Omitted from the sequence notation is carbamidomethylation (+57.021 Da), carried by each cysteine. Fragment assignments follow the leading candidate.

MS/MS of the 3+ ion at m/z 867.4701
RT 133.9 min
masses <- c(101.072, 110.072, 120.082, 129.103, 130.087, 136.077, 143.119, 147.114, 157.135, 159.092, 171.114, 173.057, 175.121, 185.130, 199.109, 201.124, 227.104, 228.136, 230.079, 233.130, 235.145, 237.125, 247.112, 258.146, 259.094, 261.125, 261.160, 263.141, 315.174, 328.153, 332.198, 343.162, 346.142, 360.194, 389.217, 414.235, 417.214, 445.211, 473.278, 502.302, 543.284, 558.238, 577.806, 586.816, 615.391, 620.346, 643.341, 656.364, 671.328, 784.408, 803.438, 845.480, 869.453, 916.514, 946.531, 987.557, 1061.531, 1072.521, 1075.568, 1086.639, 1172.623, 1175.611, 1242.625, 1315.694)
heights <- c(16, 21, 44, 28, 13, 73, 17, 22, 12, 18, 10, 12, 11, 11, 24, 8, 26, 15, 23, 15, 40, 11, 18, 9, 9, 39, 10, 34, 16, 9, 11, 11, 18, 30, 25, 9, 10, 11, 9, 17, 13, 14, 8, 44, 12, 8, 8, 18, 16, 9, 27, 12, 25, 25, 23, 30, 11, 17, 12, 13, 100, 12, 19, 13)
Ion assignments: immonium Q at 101.072 | immonium F at 120.082 | y1-H2O+ at 129.103 | y1-NH3+ at 130.087 | internal AV-CO at 143.119 | y1+ at 147.114 | a2+ at 157.135 | internal AV at 171.114 | internal N(deam)G at 173.057 | b2+ at 185.130 | internal PE-CO at 199.109 | internal PE at 227.104 | internal LN at 228.136 | internal N(deam)GG at 230.079 | y2-NH3+ at 258.146 | internal IF at 261.160 | b5-H2O++ at 263.141 | internal PET at 328.153 | internal FLA at 332.198 | internal AVN(deam)G at 343.162 | y3+ at 389.217 | y7-H2O++ at 414.235 | y4+ at 502.302 | b5+ at 543.284 | y10-H2O++ at 577.806 | y10++ at 586.816 | y5+ at 615.391 | b6+ at 656.364 | internal PETTEL at 671.328 | b7+ at 803.438 | y7+ at 845.480 | b17-H2O++ at 869.453 | b8+ at 916.514 | y8+ at 946.531 | b9+ at 987.557 | y9+ at 1075.568 | b10+ at 1086.639 | y10+ at 1172.623 | b13+ at 1315.694
Potential peptides:
  ALDKDIFLAVN(deam)GGIPETTELLNQK - 95%
Monoisotopic mass: 2599.3745 Da | Precursor mass error: +5.4 ppm | Matched intensity: 64% | Taxon: Candida albicans | Order not fixed by the main ion series: A1-L2, D3-D5, N11-G13, T18-E19, N22-Q23

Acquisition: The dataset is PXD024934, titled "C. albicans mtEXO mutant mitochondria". Origin (species): Candida albicans. The sample: material: isolated mitochondria; extract: FASP trypsin digest. Enzyme: trypsin. Acquisition: HCD on LTQ Orbitrap Elite.